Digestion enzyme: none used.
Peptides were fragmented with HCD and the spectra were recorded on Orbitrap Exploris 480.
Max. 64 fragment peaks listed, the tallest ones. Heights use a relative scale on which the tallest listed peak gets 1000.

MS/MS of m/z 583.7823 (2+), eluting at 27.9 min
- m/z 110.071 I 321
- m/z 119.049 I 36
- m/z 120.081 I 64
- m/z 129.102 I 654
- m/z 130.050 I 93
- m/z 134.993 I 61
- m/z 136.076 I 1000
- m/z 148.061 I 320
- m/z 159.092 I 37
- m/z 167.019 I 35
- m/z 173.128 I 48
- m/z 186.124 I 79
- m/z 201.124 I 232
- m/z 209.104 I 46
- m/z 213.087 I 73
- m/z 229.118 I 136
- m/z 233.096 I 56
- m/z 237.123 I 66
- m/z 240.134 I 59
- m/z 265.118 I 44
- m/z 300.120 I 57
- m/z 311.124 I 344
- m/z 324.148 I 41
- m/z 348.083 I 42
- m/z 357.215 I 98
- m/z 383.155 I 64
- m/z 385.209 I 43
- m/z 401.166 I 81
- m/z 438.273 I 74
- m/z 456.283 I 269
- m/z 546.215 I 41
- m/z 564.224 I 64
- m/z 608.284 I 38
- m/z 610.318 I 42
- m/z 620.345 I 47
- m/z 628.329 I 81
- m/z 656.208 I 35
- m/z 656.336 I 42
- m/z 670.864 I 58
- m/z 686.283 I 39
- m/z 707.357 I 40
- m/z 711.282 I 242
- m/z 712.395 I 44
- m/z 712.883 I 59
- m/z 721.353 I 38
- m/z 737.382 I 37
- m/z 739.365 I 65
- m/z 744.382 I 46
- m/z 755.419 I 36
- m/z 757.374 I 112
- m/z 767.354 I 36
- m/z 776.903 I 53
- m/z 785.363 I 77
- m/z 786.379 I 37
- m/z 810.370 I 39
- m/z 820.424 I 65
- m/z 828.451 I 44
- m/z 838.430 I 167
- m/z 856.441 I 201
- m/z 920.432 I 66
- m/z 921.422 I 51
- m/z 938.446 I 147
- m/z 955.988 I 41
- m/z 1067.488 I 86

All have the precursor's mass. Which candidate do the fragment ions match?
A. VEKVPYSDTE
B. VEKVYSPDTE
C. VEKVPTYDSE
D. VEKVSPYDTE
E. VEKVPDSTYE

Option E, VEKVPDSTYE. Matching b and y ions: 7 for A, 7 for B, 7 for C, 7 for D and 9 for E.

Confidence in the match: 0.99
Interpreted peaks: 148.06 y1 | 311.12 y2 | 711.28 y6 | 938.45 y8 | 1067.49 y9 | 229.12 b2 | 357.22 b3 | 456.28 b4 | 856.44 b8 | 130.05 y1-H2O | 920.43 y8-H2O | 921.42 y8-NH3 | 438.27 b4-H2O | 737.38 b7-H2O | 838.43 b8-H2O | 201.12 a2 | 828.45 a8 | 213.09 int. PD | 237.12 int. TY-CO | 265.12 int. TY | 300.12 int. PDS | 401.17 int. PDST | 136.08 imm(Y)